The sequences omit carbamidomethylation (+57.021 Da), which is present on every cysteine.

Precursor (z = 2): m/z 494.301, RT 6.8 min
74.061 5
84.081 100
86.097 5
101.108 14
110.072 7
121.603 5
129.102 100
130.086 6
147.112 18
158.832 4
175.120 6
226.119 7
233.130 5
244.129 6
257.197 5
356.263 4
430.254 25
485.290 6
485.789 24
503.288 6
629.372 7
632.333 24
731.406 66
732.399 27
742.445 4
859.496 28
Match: KKVENITR
Probability: 0.99
Modifications: none
Chemical formula: C42H78N14O13
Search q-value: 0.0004
Species: Nasonia vitripennis
Order taken from the database: N5-T7
Peaks accounted for:
74.061  Imm-T
84.081  Imm-K-NH3
86.097  Imm-L/I
101.108  a1
175.120  y1
257.197  b2
356.263  b3
430.254  y7²⁺
485.290  p-H2O²⁺
485.789  p-NH3²⁺
503.288  y4
632.333  y5
731.406  y6
859.496  y7

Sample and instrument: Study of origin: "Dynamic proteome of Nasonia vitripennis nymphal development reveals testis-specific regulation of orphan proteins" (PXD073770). The sample comes from Nasonia vitripennis. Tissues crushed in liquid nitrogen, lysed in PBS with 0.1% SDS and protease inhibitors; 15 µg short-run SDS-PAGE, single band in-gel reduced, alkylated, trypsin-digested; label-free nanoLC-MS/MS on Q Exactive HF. The sample was digested using trypsin. Instrument of acquisition: Q Exactive HF.